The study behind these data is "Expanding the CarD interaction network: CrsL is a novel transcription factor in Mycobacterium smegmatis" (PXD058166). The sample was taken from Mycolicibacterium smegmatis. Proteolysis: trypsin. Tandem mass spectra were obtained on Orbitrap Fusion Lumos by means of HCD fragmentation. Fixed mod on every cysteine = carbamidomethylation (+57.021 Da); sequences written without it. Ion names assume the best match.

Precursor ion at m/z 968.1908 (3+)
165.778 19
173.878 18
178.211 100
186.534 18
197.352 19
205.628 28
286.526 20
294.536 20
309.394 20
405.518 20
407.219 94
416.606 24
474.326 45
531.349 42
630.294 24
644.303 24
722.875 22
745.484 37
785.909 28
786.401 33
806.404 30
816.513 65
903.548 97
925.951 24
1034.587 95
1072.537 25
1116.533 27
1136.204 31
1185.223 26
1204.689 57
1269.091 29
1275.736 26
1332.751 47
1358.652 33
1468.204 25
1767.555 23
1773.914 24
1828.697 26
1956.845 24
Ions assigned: 474.33 -> y4, 531.35 -> y5, 745.48 -> y7, 816.51 -> y8, 903.55 -> y9, 1034.59 -> y10, 1204.69 -> y12, 1275.74 -> y13, 1332.75 -> y14, 630.29 -> b13 2+, 1358.65 -> b14, 785.91 -> b16 2+
Ranking:
1. SEANAGTNAKTDVVLVGAGIMSATLGTLIK - highly likely, 90%
Modifications: none
Backbone bonds with an ion: 11 of 29
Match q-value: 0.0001
Protein match: Probable malate:quinone oxidoreductase (mqo, A0QVL2)
Stretches of unproven order: S1-V13, L15-V16, G19-I20, T24-L25, T27-K30